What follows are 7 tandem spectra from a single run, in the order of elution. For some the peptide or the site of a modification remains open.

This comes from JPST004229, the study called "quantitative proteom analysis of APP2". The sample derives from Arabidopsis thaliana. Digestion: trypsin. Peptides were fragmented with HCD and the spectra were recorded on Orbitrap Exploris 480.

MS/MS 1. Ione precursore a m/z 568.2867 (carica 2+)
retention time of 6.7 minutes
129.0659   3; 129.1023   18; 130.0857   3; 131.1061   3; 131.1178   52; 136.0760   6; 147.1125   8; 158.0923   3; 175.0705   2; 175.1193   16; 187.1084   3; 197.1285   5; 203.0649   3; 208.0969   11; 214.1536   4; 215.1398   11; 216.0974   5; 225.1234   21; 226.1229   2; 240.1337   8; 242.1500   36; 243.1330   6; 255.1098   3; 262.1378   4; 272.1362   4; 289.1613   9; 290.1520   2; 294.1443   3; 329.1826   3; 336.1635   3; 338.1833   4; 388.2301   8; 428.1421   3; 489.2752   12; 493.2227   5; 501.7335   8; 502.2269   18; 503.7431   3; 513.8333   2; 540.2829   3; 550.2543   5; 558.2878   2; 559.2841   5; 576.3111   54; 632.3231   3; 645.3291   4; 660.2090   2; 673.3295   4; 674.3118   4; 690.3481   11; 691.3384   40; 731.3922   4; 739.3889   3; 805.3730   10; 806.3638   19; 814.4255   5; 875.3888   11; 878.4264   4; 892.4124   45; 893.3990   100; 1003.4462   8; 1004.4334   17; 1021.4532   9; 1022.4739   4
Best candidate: EKM[+15.9949]VEAVADK
Chance of being right: 0.90
Molecular formula: C47H82N12O18S
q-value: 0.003
Order taken from the database: E1-K2, E5-A8
Fragment assignments:
129.0659   3 ?; 129.1023   18 y1-H2O; 130.0857   3 y1-NH3; 131.1061   3 ?; 131.1178   52 ?; 136.0760   6 ?; 147.1125   8 y1; 158.0923   3 ?; 175.0705   2 ?; 175.1193   16 ?; 187.1084   3 ?; 197.1285   5 ?; 203.0649   3 ?; 208.0969   11 ?; 214.1536   4 ?; 215.1398   11 ?; 216.0974   5 ?; 225.1234   21 ?; 226.1229   2 ?; 240.1337   8 b2-H2O; 242.1500   36 ?; 243.1330   6 ?; 255.1098   3 ?; 262.1378   4 y2; 272.1362   4 ?; 289.1613   9 ?; 290.1520   2 ?; 294.1443   3 ?; 329.1826   3 ?; 336.1635   3 ?; 338.1833   4 ?; 388.2301   8 ?; 428.1421   3 ?; 489.2752   12 ?; 493.2227   5 ?; 501.7335   8 ?; 502.2269   18 ?; 503.7431   3 ?; 513.8333   2 ?; 540.2829   3 ?; 550.2543   5 ?; 558.2878   2 ?; 559.2841   5 precursor-H2O^2+; 576.3111   54 ?; 632.3231   3 y6; 645.3291   4 ?; 660.2090   2 ?; 673.3295   4 ?; 674.3118   4 ?; 690.3481   11 ?; 691.3384   40 ?; 731.3922   4 y7; 739.3889   3 ?; 805.3730   10 ?; 806.3638   19 ?; 814.4255   5 y8-CH4SO; 875.3888   11 ?; 878.4264   4 y8; 892.4124   45 ?; 893.3990   100 ?; 1003.4462   8 ?; 1004.4334   17 ?; 1021.4532   9 ?; 1022.4739   4 ?

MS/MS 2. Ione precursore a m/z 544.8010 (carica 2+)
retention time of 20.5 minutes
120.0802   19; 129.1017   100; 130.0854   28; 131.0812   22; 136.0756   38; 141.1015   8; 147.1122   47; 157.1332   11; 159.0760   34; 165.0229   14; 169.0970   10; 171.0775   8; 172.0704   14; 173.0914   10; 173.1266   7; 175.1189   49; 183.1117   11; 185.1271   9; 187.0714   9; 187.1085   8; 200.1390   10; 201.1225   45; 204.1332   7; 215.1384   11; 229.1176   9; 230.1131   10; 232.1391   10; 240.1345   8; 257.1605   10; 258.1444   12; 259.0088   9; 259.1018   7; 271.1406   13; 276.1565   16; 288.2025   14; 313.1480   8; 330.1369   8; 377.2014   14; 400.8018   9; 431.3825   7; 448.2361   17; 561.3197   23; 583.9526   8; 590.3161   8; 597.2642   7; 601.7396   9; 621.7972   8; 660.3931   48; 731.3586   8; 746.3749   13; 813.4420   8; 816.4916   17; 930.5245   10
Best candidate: ASNGVVIATEK
Chance of being right: 0.99
Molecular formula: C46H81N13O17
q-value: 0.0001
Order taken from the database: A1-S2
Fragment assignments:
120.0802   19 ?; 129.1017   100 y1-H2O; 130.0854   28 y1-NH3; 131.0812   22 a2; 136.0756   38 ?; 141.1015   8 ?; 147.1122   47 y1; 157.1332   11 ?; 159.0760   34 b2; 165.0229   14 ?; 169.0970   10 ?; 171.0775   8 ?; 172.0704   14 ?; 173.0914   10 ?; 173.1266   7 ?; 175.1189   49 ?; 183.1117   11 ?; 185.1271   9 ?; 187.0714   9 ?; 187.1085   8 ?; 200.1390   10 ?; 201.1225   45 ?; 204.1332   7 ?; 215.1384   11 ?; 229.1176   9 ?; 230.1131   10 ?; 232.1391   10 ?; 240.1345   8 ?; 257.1605   10 ?; 258.1444   12 y2-H2O; 259.0088   9 ?; 259.1018   7 internal SNG; 271.1406   13 internal NGV; 276.1565   16 y2; 288.2025   14 ?; 313.1480   8 ?; 330.1369   8 b4; 377.2014   14 y3; 400.8018   9 ?; 431.3825   7 ?; 448.2361   17 y4; 561.3197   23 y5; 583.9526   8 ?; 590.3161   8 ?; 597.2642   7 ?; 601.7396   9 ?; 621.7972   8 ?; 660.3931   48 y6; 731.3586   8 ?; 746.3749   13 ?; 813.4420   8 b9; 816.4916   17 y8; 930.5245   10 y9

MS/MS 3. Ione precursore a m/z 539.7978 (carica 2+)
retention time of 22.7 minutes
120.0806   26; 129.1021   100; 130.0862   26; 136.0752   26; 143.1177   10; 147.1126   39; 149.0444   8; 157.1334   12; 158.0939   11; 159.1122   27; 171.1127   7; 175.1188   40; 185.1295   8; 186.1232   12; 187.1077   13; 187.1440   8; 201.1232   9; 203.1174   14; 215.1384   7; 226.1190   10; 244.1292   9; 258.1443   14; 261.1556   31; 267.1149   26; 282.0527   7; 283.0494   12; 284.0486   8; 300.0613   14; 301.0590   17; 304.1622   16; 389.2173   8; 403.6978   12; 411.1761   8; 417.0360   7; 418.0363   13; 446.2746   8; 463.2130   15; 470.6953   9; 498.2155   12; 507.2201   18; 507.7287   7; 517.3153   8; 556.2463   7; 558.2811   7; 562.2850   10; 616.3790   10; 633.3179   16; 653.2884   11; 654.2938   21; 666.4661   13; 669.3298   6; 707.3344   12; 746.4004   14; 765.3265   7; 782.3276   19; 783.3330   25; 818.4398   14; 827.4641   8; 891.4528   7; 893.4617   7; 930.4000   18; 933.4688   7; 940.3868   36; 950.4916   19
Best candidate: KGFLAVSDNK
Chance of being right: 0.99
Molecular formula: C48H79N13O15
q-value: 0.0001
Protein's organism: Arabidopsis thaliana
Order taken from the database: S7-D8
Fragment assignments:
120.0806   26 imm. F; 129.1021   100 y1-H2O; 130.0862   26 y1-NH3; 136.0752   26 ?; 143.1177   10 ?; 147.1126   39 y1; 149.0444   8 ?; 157.1334   12 ?; 158.0939   11 ?; 159.1122   27 ?; 171.1127   7 ?; 175.1188   40 ?; 185.1295   8 ?; 186.1232   12 b2; 187.1077   13 ?; 187.1440   8 ?; 201.1232   9 ?; 203.1174   14 ?; 215.1384   7 ?; 226.1190   10 ?; 244.1292   9 y2-NH3; 258.1443   14 internal AVS; 261.1556   31 y2; 267.1149   26 ?; 282.0527   7 ?; 283.0494   12 ?; 284.0486   8 ?; 300.0613   14 ?; 301.0590   17 ?; 304.1622   16 ?; 389.2173   8 internal GFLA; 403.6978   12 ?; 411.1761   8 ?; 417.0360   7 ?; 418.0363   13 ?; 446.2746   8 b4; 463.2130   15 y4; 470.6953   9 ?; 498.2155   12 ?; 507.2201   18 ?; 507.7287   7 ?; 517.3153   8 b5; 556.2463   7 ?; 558.2811   7 ?; 562.2850   10 y5; 616.3790   10 b6; 633.3179   16 y6; 653.2884   11 ?; 654.2938   21 ?; 666.4661   13 ?; 669.3298   6 ?; 707.3344   12 ?; 746.4004   14 y7; 765.3265   7 ?; 782.3276   19 ?; 783.3330   25 ?; 818.4398   14 b8; 827.4641   8 ?; 891.4528   7 ?; 893.4617   7 y8; 930.4000   18 ?; 933.4688   7 y9-NH3; 940.3868   36 ?; 950.4916   19 y9

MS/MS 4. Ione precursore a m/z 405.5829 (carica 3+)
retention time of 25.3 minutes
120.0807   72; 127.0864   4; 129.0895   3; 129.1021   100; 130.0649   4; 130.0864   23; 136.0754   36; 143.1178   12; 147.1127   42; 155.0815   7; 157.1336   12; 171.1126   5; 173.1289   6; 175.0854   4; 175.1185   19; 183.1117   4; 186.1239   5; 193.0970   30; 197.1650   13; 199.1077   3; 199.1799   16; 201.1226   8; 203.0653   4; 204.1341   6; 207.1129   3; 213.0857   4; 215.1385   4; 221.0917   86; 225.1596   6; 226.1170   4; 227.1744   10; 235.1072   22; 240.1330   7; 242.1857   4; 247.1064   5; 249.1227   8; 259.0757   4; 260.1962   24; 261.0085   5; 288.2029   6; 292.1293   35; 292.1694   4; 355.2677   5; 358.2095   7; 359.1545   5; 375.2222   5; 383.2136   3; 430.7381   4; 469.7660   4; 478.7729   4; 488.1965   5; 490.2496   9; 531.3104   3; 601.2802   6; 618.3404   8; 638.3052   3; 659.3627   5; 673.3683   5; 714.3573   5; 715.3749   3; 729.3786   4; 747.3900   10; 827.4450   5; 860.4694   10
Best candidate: KLLIEKDDLK
Chance of being right: 0.80
Could also be: LLKLEKDDLK 0.20
The fragments do not clearly separate these candidates.
Fragment assignments (top candidate):
120.0807   72 ?; 127.0864   4 ?; 129.0895   3 ?; 129.1021   100 y1-H2O; 130.0649   4 ?; 130.0864   23 y1-NH3; 136.0754   36 ?; 143.1178   12 ?; 147.1127   42 y1; 155.0815   7 ?; 157.1336   12 ?; 171.1126   5 ?; 173.1289   6 ?; 175.0854   4 ?; 175.1185   19 ?; 183.1117   4 ?; 186.1239   5 ?; 193.0970   30 ?; 197.1650   13 ?; 199.1077   3 ?; 199.1799   16 ?; 201.1226   8 ?; 203.0653   4 ?; 204.1341   6 ?; 207.1129   3 ?; 213.0857   4 ?; 215.1385   4 ?; 221.0917   86 ?; 225.1596   6 b2-NH3; 226.1170   4 ?; 227.1744   10 ?; 235.1072   22 ?; 240.1330   7 ?; 242.1857   4 b2; 247.1064   5 ?; 249.1227   8 ?; 259.0757   4 ?; 260.1962   24 y2; 261.0085   5 ?; 288.2029   6 ?; 292.1293   35 ?; 292.1694   4 ?; 355.2677   5 b3; 358.2095   7 ?; 359.1545   5 internal KDD; 375.2222   5 y3; 383.2136   3 ?; 430.7381   4 y7^2+; 469.7660   4 b8-NH3^2+; 478.7729   4 ?; 488.1965   5 internal EKDD; 490.2496   9 y4; 531.3104   3 ?; 601.2802   6 ?; 618.3404   8 y5; 638.3052   3 ?; 659.3627   5 ?; 673.3683   5 ?; 714.3573   5 ?; 715.3749   3 ?; 729.3786   4 y6-H2O; 747.3900   10 y6; 827.4450   5 ?; 860.4694   10 y7

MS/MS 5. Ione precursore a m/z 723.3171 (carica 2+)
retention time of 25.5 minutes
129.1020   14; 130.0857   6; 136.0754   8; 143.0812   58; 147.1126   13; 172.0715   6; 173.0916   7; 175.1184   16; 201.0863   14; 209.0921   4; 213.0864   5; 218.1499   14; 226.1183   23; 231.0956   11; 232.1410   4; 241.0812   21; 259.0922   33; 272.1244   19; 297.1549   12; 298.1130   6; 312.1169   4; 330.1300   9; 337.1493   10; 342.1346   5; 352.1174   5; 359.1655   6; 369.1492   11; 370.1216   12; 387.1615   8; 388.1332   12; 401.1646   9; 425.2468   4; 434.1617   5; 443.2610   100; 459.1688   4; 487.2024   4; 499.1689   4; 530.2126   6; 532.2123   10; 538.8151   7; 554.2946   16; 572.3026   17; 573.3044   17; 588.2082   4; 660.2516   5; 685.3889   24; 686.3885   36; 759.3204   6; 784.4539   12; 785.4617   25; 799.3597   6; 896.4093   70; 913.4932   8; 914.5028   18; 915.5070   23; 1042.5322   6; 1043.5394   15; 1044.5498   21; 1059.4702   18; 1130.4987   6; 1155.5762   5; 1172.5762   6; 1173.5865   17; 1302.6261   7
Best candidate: SGGGGAYPSSSTFDR
Chance of being right: 0.90
Molecular formula: C60H88N18O24
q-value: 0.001
Order taken from the database: S1-G5, S9-D14
Fragment assignments:
129.1020   14 ?; 130.0857   6 ?; 136.0754   8 imm. Y; 143.0812   58 ?; 147.1126   13 ?; 172.0715   6 ?; 173.0916   7 ?; 175.1184   16 y1; 201.0863   14 ?; 209.0921   4 ?; 213.0864   5 ?; 218.1499   14 ?; 226.1183   23 ?; 231.0956   11 ?; 232.1410   4 ?; 241.0812   21 ?; 259.0922   33 ?; 272.1244   19 ?; 297.1549   12 ?; 298.1130   6 b5-H2O; 312.1169   4 ?; 330.1300   9 ?; 337.1493   10 ?; 342.1346   5 ?; 352.1174   5 ?; 359.1655   6 a6; 369.1492   11 b6-H2O; 370.1216   12 ?; 387.1615   8 b6; 388.1332   12 ?; 401.1646   9 ?; 425.2468   4 ?; 434.1617   5 ?; 443.2610   100 ?; 459.1688   4 ?; 487.2024   4 ?; 499.1689   4 ?; 530.2126   6 ?; 532.2123   10 b7-H2O; 538.8151   7 ?; 554.2946   16 ?; 572.3026   17 ?; 573.3044   17 ?; 588.2082   4 ?; 660.2516   5 ?; 685.3889   24 ?; 686.3885   36 ?; 759.3204   6 ?; 784.4539   12 ?; 785.4617   25 ?; 799.3597   6 y7; 896.4093   70 y8; 913.4932   8 ?; 914.5028   18 ?; 915.5070   23 ?; 1042.5322   6 ?; 1043.5394   15 ?; 1044.5498   21 ?; 1059.4702   18 y9; 1130.4987   6 y10; 1155.5762   5 ?; 1172.5762   6 ?; 1173.5865   17 ?; 1302.6261   7 ?

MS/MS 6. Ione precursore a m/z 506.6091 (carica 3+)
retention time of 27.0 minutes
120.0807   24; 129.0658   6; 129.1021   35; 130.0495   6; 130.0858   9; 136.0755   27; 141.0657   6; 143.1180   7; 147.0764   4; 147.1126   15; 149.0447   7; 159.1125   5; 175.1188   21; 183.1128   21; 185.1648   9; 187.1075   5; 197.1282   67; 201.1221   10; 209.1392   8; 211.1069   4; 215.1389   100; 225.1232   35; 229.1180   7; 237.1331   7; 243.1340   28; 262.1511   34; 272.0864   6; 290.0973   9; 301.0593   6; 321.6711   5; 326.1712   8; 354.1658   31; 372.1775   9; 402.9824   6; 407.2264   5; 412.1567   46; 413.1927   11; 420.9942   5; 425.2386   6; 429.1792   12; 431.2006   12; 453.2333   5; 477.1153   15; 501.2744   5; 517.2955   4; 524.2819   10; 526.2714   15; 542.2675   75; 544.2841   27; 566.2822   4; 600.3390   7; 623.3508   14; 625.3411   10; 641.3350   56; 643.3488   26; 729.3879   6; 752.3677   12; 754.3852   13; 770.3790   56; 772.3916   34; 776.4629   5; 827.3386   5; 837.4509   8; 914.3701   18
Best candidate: KNHVYLVM[+15.9949]GAIEK
Chance of being right: 0.90
Molecular formula: C68H112N18O19S
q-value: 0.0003
Order taken from the database: K1-Y5, L6-M8, G9-E12
Fragment assignments:
120.0807   24 ?; 129.0658   6 ?; 129.1021   35 y1-H2O; 130.0495   6 ?; 130.0858   9 y1-NH3; 136.0755   27 imm. Y; 141.0657   6 ?; 143.1180   7 ?; 147.0764   4 ?; 147.1126   15 y1; 149.0447   7 ?; 159.1125   5 ?; 175.1188   21 ?; 183.1128   21 ?; 185.1648   9 ?; 187.1075   5 ?; 197.1282   67 ?; 201.1221   10 ?; 209.1392   8 ?; 211.1069   4 ?; 215.1389   100 ?; 225.1232   35 ?; 229.1180   7 ?; 237.1331   7 ?; 243.1340   28 ?; 262.1511   34 ?; 272.0864   6 ?; 290.0973   9 ?; 301.0593   6 ?; 321.6711   5 b5^2+; 326.1712   8 ?; 354.1658   31 ?; 372.1775   9 ?; 402.9824   6 ?; 407.2264   5 ?; 412.1567   46 ?; 413.1927   11 ?; 420.9942   5 ?; 425.2386   6 ?; 429.1792   12 ?; 431.2006   12 ?; 453.2333   5 ?; 477.1153   15 ?; 501.2744   5 b8^2+; 517.2955   4 y5; 524.2819   10 ?; 526.2714   15 ?; 542.2675   75 ?; 544.2841   27 ?; 566.2822   4 ?; 600.3390   7 y6-CH4SO; 623.3508   14 ?; 625.3411   10 ?; 641.3350   56 ?; 643.3488   26 ?; 729.3879   6 ?; 752.3677   12 ?; 754.3852   13 ?; 770.3790   56 ?; 772.3916   34 ?; 776.4629   5 ?; 827.3386   5 ?; 837.4509   8 b7-NH3; 914.3701   18 ?

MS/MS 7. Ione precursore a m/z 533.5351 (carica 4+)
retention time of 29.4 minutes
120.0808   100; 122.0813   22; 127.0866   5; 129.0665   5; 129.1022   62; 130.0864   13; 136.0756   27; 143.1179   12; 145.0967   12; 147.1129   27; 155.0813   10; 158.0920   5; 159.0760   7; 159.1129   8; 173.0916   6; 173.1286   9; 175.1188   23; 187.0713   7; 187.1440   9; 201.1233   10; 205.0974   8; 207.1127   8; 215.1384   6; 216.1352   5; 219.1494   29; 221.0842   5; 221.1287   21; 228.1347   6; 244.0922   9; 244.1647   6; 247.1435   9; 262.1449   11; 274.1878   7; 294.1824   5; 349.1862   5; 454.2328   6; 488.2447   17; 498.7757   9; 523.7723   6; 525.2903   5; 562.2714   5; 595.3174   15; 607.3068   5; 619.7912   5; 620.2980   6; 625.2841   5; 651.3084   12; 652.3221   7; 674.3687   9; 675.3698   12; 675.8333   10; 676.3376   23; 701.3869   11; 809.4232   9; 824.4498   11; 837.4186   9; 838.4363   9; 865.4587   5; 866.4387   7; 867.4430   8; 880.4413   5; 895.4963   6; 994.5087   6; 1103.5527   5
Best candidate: FSKPYVDQVATATKPHVDK
Chance of being right: 0.90
Molecular formula: C97H151N25O29
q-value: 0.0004
Order taken from the database: F1-D7, Q8-A10, T13-K14, P15-V17
Fragment assignments:
120.0808   100 imm. F; 122.0813   22 ?; 127.0866   5 ?; 129.0665   5 ?; 129.1022   62 y1-H2O; 130.0864   13 y1-NH3; 136.0756   27 imm. Y; 143.1179   12 ?; 145.0967   12 ?; 147.1129   27 y1; 155.0813   10 ?; 158.0920   5 ?; 159.0760   7 ?; 159.1129   8 ?; 173.0916   6 ?; 173.1286   9 ?; 175.1188   23 ?; 187.0713   7 ?; 187.1440   9 ?; 201.1233   10 ?; 205.0974   8 ?; 207.1127   8 a2; 215.1384   6 ?; 216.1352   5 ?; 219.1494   29 ?; 221.0842   5 ?; 221.1287   21 ?; 228.1347   6 ?; 244.0922   9 ?; 244.1647   6 ?; 247.1435   9 ?; 262.1449   11 y2; 274.1878   7 ?; 294.1824   5 ?; 349.1862   5 ?; 454.2328   6 ?; 488.2447   17 ?; 498.7757   9 y9^2+; 523.7723   6 b9-H2O^2+; 525.2903   5 y10-H2O^2+; 562.2714   5 ?; 595.3174   15 y5; 607.3068   5 ?; 619.7912   5 ?; 620.2980   6 ?; 625.2841   5 ?; 651.3084   12 ?; 652.3221   7 ?; 674.3687   9 ?; 675.3698   12 ?; 675.8333   10 ?; 676.3376   23 ?; 701.3869   11 ?; 809.4232   9 ?; 824.4498   11 y7; 837.4186   9 b7; 838.4363   9 ?; 865.4587   5 ?; 866.4387   7 ?; 867.4430   8 ?; 880.4413   5 ?; 895.4963   6 y8; 994.5087   6 ?; 1103.5527   5 ?